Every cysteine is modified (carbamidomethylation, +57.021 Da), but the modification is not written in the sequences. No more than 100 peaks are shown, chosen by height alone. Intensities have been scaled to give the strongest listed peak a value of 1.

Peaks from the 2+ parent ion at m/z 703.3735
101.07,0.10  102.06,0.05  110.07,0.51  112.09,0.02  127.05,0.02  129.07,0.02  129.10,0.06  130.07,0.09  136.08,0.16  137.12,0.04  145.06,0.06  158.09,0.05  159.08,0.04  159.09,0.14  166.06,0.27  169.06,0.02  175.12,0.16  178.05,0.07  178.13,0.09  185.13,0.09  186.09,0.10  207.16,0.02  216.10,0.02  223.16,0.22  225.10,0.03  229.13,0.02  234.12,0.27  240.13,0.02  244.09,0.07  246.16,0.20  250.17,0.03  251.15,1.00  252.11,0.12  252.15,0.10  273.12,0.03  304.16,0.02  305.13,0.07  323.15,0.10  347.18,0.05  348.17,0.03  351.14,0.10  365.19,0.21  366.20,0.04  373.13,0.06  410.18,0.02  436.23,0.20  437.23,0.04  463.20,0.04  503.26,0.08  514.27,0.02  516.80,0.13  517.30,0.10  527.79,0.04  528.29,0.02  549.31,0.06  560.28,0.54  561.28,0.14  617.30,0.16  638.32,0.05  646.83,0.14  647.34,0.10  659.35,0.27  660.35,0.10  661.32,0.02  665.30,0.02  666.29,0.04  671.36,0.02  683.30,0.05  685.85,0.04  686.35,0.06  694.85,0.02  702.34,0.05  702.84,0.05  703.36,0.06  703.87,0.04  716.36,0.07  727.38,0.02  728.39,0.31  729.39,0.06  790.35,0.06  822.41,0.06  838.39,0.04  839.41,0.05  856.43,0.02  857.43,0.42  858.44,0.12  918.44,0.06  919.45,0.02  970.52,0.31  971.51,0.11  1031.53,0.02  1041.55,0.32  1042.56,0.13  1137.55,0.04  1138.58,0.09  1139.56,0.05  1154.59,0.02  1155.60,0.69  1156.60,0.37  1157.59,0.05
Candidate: LHNAIEGGTQLSR[Label:13C(6)15N(4)]
Estimated probability: 99%
Lower-ranked matches: none
Modifications: a heavy SILAC label on R13
Monoisotopic mass: 1404.7349 Da
Error: -1.7 ppm
Matched intensity: 56%
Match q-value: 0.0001
Species: Homo sapiens
Fragment matches: 101.07 (imm(Q)), 102.06 (imm(E)), 110.07 (imm(H)), 158.09 (int NA-CO), 159.08 (int GT), 185.13 (y1), 186.09 (int NA), 216.10 (int GGT), 223.16 (a2), 244.09 (int EGG), 251.15 (b2), 252.11 (int HN), 252.15 (b2 M+1), 323.15 (int HNA), 347.18 (b3-H2O), 348.17 (b3-NH3), 365.19 (b3), 366.20 (b3 M+1), 436.23 (b4), 437.23 (b4 M+1), 549.31 (b5), 638.32 (y12-NH3(2+)), 646.83 (y12(2+)), 728.39 (y7), 729.39 (y7 M+1), 857.43 (y8), 858.44 (y8 M+1), 970.52 (y9), 971.51 (y9 M+1), 1041.55 (y10), 1042.56 (y10 M+1), 1138.58 (y11-NH3), 1155.60 (y11), 1156.60 (y11 M+1)

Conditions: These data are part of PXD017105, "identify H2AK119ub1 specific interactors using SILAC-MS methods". The sample was taken from Homo sapiens. Recorded for this sample: strain: HEK293T; material: nuclear extract pull-down; extract: mononucleosome pull-down, in-gel digest; bait: H2AK119ub1 mononucleosome and unmodified H2A mononucleosome mixed. Protein cleavage by trypsin. Peptides were fragmented with HCD and the spectra were recorded on Q Exactive.